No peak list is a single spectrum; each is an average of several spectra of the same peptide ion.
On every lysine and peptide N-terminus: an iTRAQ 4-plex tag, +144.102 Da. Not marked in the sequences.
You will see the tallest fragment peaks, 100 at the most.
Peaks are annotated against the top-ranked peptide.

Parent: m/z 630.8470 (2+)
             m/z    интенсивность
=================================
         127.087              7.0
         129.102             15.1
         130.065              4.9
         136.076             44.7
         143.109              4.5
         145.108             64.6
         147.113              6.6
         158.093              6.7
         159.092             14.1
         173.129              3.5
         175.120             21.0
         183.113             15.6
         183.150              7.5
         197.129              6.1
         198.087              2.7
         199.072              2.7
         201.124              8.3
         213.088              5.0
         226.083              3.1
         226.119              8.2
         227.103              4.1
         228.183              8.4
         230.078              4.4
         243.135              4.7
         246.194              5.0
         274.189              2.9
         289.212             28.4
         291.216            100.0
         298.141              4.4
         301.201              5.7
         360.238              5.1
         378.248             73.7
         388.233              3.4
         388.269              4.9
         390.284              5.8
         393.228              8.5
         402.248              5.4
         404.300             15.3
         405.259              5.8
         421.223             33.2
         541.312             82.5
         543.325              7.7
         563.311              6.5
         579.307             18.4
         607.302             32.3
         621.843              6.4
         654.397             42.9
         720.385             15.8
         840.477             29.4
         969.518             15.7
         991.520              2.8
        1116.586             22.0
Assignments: 136.076 [imm. Y]; 145.108 [whole tag]; 159.092 [imm. W]; 274.189 [y1-NH3]; 291.216 [y1]; 360.238 [y2-H2O]; 378.248 [y2]; 393.228 [a2]; 421.223 [b2]; 541.312 [y3]; 579.307 [a3]; 607.302 [b3]; 621.843 [prec-H2O^2]; 654.397 [y4]; 720.385 [b4]; 840.477 [y5]; 969.518 [y6]
Likeliest peptide: FEWLYSK (very strong, 99%)
Molecular formula: C57[13C]6H89N11[15N]2O14 | Calculated monoisotopic mass: 1259.6794 Da

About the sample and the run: The biological material was derived from Plasmodium falciparum. Spectra were acquired by HCD fragmentation.